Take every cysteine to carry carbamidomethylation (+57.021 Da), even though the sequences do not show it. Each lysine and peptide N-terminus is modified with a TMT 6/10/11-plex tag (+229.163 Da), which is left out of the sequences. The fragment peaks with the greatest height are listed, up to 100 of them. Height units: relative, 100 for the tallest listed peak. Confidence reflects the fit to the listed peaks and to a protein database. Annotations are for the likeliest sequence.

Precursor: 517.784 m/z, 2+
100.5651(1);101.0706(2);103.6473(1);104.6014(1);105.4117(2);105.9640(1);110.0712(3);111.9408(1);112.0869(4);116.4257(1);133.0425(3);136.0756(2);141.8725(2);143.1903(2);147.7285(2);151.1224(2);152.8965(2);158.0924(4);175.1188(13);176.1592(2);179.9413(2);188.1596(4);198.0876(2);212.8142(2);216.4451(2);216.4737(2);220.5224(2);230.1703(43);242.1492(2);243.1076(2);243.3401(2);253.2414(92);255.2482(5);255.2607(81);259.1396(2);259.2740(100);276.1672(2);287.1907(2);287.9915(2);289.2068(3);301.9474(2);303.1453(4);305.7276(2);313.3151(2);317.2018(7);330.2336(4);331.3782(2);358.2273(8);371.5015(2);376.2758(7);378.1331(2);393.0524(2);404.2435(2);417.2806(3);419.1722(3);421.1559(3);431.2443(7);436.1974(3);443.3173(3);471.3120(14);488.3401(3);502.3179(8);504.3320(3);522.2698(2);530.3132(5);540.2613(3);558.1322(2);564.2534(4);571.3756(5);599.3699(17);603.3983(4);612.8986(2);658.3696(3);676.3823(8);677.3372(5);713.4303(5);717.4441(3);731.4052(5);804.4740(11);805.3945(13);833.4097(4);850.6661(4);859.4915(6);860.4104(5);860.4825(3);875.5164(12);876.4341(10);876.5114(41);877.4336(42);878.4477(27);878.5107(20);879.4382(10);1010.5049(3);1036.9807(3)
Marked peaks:
175.1188 → y1
276.1672 → y2
436.1974 → y3
564.2534 → y4
677.3372 → y5
287.1907 → b1
358.2273 → b2
471.3120 → b3
599.3699 → b4
158.0924 → y1-17
259.1396 → y2-17
419.1722 → y3-17
330.2336 → a2
443.3173 → a3
571.3756 → a4
101.0706 → immonium Q
112.0869 → immonium R-17
133.0425 → immonium C(cam)
230.1703 → cleaved tag
Candidate sequences: {"GALQCTR": "fairly high"}
Modified residues: only the fixed ones
Calculated mass: 1033.5542 Da
Cleavages seen: 6 of 6
Measured neutral mass: 1033.553 Da
Stretches of unproven order: none

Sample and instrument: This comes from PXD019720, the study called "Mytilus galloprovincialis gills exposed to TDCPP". Taxonomy: Mytilus galloprovincialis. Gill proteins extracted in urea/thiourea/CHAPS, pooled (4 gills), acetone-precipitated, reduced, alkylated, trypsin-digested, TMT6plex-labelled, high-pH reversed-phase fractionated (8 fractions); nanoLC-MS/MS on an LTQ Orbitrap Elite. Conditions of this sample: run type: fraction series; material: gills; mixed conditions: control, solvent control (acetone) and TDCPP 10 µg/L at 7 and 28 days; extract: high pH reversed-phase peptide fraction; fraction: fraction 5. Peptides were generated by digestion with trypsin. Mass spectrometer: LTQ Orbitrap Elite.